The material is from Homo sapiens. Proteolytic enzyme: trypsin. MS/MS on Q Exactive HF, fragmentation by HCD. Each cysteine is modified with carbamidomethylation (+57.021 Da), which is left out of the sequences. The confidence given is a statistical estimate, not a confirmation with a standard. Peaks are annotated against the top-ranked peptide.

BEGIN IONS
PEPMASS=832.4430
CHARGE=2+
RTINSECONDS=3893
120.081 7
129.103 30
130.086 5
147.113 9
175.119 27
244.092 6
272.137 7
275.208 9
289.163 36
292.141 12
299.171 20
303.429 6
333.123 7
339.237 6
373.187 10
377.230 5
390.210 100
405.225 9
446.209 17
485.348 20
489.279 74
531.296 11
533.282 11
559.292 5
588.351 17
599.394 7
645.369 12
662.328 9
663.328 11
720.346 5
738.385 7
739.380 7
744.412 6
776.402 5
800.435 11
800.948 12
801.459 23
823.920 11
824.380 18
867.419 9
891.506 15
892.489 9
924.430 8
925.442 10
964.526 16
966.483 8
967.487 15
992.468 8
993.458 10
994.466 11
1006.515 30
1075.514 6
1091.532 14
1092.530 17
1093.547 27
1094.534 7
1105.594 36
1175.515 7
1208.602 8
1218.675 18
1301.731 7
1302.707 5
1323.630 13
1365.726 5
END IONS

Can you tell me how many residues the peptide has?
14 amino acid residues.

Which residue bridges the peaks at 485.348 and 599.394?
The residue mass of asparagine (N) is 114.043, which matches the gap of 114.046.

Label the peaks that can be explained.
147.113 -> y1+, 275.208 -> y2+, 485.348 -> y4+, 599.394 -> y5+, 891.506 -> y7+, 1006.515 -> y8+, 1105.594 -> y9+, 1218.675 -> y10+, 1365.726 -> y11+, 299.171 -> b3+, 446.209 -> b4+, 559.292 -> b5+, 129.103 -> y1-H2O+, 130.086 -> y1-NH3+, 738.385 -> y12-H2O++, 531.296 -> a5+, 823.920 -> precursor-NH3++, 333.123 -> int(GQM[+15.9949])

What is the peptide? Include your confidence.
LGQM[+15.9949]IVDYENPLKK
P(correct): 0.99

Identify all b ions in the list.
b3, b4 and b5.